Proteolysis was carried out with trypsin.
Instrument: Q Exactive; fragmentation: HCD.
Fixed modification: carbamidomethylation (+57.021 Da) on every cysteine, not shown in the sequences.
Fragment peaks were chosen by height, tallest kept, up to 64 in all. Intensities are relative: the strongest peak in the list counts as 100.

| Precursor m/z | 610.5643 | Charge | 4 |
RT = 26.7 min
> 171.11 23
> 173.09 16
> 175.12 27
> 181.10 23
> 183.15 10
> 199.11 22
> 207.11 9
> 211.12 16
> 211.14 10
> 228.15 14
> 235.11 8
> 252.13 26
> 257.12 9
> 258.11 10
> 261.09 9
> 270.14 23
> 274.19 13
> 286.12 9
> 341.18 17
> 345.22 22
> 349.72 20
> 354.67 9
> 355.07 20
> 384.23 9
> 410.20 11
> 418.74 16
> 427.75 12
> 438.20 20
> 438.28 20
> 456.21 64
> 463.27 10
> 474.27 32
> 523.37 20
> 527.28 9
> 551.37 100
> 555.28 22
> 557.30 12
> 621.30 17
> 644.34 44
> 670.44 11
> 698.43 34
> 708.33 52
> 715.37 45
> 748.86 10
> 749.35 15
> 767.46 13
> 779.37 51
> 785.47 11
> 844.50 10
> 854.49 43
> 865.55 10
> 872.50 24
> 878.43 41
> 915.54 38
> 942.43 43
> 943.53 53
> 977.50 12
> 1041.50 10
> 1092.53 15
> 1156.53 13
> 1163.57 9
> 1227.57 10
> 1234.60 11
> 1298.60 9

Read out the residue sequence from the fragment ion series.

Charge 4+ and m/z 610.5643 put the neutral mass of the precursor at 2438.228 Da.

Reading the y ions from the C-terminus, with water plus a proton (19.018) as the start:
y1 175.12: +156.10 = R
y2 274.19: +99.07 = V
y3 345.22: +71.03 = A
y4 474.27: +129.05 = E
y5 621.30: +147.03 = M(+15.99)
y6 708.33: +87.03 = S
y7 779.37: +71.04 = A
y8 942.43: +163.06 = Y
y9 1041.50: +99.07 = V
y10 1156.53: +115.03 = D
y11 1227.57: +71.04 = A
y12 1298.60: +71.03 = A
Final y -> MH+: 1140.64 = residues not identified by this step

b series read N-terminus first; origin at a proton (1.007):
b2 228.15: +227.14 = a gap that fits A + R, or L/I + N, or Q + V (order open)
b4 438.28: +210.13 = a gap that fits L/I + P (order open)
b5 551.37: +113.09 = L/I
b6 698.43: +147.06 = F
b7 785.47: +87.04 = S
b8 872.50: +87.03 = S
b9 943.53: +71.03 = A

b 943.53 plus y 1298.60 differs from the neutral mass plus two protons by 198.11 = a gap that fits P + T (order open)

Putting the steps together: [227.14][210.13]LFSSA[198.11]AADVYASM[+15.9949]EAVR. This is not a full sequence. L = Leu or Ile.

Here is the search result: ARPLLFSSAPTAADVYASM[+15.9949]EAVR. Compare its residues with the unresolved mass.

- AR: calculated 227.138, observed 227.14
- PL: calculated 210.137, observed 210.13
- PT: calculated 198.100, observed 198.11
Its calculated mass is 2438.226 Da, and the precursor gives 2438.228.

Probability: 0.99
Interpreted peaks: 175.12 -> y1; 274.19 -> y2; 345.22 -> y3; 474.27 -> y4; 621.30 -> y5; 708.33 -> y6; 354.67 -> y6^2; 779.37 -> y7; 942.43 -> y8; 1041.50 -> y9; 1156.53 -> y10; 1227.57 -> y11; 1298.60 -> y12; 748.86 -> y14^2; 228.15 -> b2; 438.28 -> b4; 551.37 -> b5; 698.43 -> b6; 349.72 -> b6^2; 785.47 -> b7; 872.50 -> b8; 943.53 -> b9; 557.30 -> y5-64; 644.34 -> y6-64; 715.37 -> y7-64; 878.43 -> y8-64; 977.50 -> y9-64; 1092.53 -> y10-64; 1163.57 -> y11-64; 1234.60 -> y12-64; 211.12 -> b2-17; 767.46 -> b7-18; 384.23 -> b7-18^2; 854.49 -> b8-18; 427.75 -> b8-18^2; 463.27 -> b9-18^2; 523.37 -> a5; 670.44 -> a6; 844.50 -> a8; 915.54 -> a9; 171.11 -> internal-AV; 173.09 -> internal-TA; 181.10 -> internal-PT-18; 183.15 -> internal-PL-28; 199.11 -> internal-PT; 207.11 -> internal-FS-28; 211.14 -> internal-PL; 235.11 -> internal-FS; 252.13 -> internal-APT-18; 258.11 -> internal-AAD; 270.14 -> internal-APT; 341.18 -> internal-APTA; 456.21 -> internal-PTAAD; 555.28 -> internal-PTAADV; 749.35 -> y14^2 13C